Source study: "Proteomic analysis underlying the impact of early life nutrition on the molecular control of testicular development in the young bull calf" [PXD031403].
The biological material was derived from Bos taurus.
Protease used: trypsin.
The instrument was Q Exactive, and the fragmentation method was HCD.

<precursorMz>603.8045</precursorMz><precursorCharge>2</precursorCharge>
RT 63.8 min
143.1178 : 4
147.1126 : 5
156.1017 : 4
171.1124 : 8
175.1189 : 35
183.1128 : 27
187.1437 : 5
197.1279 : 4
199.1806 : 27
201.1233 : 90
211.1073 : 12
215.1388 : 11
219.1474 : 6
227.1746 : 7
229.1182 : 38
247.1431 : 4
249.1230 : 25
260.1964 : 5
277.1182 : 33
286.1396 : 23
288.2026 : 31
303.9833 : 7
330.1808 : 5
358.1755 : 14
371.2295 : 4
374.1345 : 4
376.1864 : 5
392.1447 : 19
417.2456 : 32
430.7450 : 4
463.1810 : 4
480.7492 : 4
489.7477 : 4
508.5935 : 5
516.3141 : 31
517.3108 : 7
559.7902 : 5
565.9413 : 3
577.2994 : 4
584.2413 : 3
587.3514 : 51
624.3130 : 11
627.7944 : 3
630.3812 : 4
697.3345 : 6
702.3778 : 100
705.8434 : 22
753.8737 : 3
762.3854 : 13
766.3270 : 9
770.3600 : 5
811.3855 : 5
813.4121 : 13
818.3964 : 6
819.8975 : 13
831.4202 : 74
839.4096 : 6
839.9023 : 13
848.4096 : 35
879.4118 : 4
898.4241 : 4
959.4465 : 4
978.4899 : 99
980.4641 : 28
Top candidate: EVFEDAVEIR (confident, 99%)
PTMs: none
Mass error: +1.3 ppm
Share of listed intensity explained: 69%
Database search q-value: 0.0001
Protein match: Nucleolin (NCL, E1B8K6)
Species: Bos taurus
Precursor neutral mass: 1205.594 Da
Residues whose order the peaks leave open: E1-V2
Assignments: 175.1189 y1 +R, 288.2026 y2 +I, 417.2456 y3 +E, 516.3141 y4 +V, 587.3514 y5 +A, 702.3778 y6 +D, 831.4202 y7 +E, 978.4899 y8 +F, 489.7477 y8(2+), 229.1182 b2 +EV, 376.1864 b3 +F, 813.4121 y7-H2O, 211.1073 b2-H2O, 358.1755 b3-H2O, 201.1233 a2, 143.1178 AV-CO internal, 171.1124 AV internal, 219.1474 VF-CO internal, 247.1431 VF internal, 249.1230 FE-CO internal, 277.1182 FE internal, 286.1396 DAV internal, 374.1345 FED-H2O internal, 392.1447 FED internal, 463.1810 FEDA internal